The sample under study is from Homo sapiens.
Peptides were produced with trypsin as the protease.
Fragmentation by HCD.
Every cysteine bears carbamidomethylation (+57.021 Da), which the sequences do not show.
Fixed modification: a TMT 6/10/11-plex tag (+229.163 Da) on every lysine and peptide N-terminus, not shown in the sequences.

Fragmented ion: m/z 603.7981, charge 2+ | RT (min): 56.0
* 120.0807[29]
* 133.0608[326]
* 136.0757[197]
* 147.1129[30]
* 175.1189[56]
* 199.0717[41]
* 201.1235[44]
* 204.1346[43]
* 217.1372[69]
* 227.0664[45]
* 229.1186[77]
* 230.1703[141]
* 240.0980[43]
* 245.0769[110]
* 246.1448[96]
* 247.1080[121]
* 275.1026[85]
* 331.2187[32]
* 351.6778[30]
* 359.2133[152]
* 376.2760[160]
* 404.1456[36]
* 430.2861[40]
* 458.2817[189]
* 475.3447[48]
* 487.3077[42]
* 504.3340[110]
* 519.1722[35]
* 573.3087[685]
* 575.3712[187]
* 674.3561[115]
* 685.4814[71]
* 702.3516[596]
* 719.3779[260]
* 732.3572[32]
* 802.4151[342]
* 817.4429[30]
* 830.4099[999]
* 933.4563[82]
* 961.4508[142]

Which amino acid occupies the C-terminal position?
N = asparagine.

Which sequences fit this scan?
EVDEQMLN, 0.99

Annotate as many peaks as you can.
830.4099 b5; 573.3087 b3; 702.3516 b4; 802.4151 a5; 133.0608 y1; 458.2817 b2; 359.2133 b1; 961.4508 b6; 230.1703 tag ion; 674.3561 a4; 245.0769 internal-DE; 246.1448 y2; 933.4563 a6; 229.1186 y2-17; 227.0664 internal-DE-18; 430.2861 a2; 331.2187 a1

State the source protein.
Tubulin beta-4B chain (TUBB4B, P68371), residues 325 to 332 (shared; other genes: 3).

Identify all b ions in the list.
b1, b2, b3, b4, b5 and b6.

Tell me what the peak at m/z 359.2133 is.
Assignment for m/z 359.2133: b1, i.e. the first residue (E), charge 1+.